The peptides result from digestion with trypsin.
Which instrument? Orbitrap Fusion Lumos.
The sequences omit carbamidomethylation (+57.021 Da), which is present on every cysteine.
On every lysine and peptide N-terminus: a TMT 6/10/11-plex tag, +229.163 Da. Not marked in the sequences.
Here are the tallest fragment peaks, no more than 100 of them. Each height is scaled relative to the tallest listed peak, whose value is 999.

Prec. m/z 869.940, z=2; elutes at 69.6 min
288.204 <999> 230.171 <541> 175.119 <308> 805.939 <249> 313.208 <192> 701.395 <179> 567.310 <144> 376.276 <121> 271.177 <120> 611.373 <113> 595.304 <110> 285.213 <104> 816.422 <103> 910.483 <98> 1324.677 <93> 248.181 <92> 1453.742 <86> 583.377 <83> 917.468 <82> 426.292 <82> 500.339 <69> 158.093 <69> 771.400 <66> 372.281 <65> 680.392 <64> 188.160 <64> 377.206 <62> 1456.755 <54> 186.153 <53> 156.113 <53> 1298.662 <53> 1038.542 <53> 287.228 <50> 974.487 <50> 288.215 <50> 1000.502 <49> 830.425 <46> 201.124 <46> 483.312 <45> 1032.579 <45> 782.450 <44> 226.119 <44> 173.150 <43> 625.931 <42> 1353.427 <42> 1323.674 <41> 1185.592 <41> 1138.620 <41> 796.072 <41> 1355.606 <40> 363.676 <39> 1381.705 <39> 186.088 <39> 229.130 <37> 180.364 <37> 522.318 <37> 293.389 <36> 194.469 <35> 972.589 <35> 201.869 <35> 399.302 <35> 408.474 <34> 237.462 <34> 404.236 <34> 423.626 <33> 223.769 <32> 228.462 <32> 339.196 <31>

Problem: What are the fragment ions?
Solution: 175.119 (y1), 288.204 (y2), 701.395 (y6), 816.422 (y7), 917.468 (y8), 377.206 (b1), 158.093 (y1-NH3), 271.177 (y2-NH3), 1000.502 (y9-CH4SO), 1185.592 (y11-CH4SO), 426.292 (b2-CH4SO), 483.312 (b3-CH4SO), 611.373 (b4-CH4SO), 974.487 (b7-CH4SO), 230.171 (whole tag)

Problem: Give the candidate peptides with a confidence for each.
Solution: M[+15.9949]LGQM[+15.9949]TDQVADLR, 99%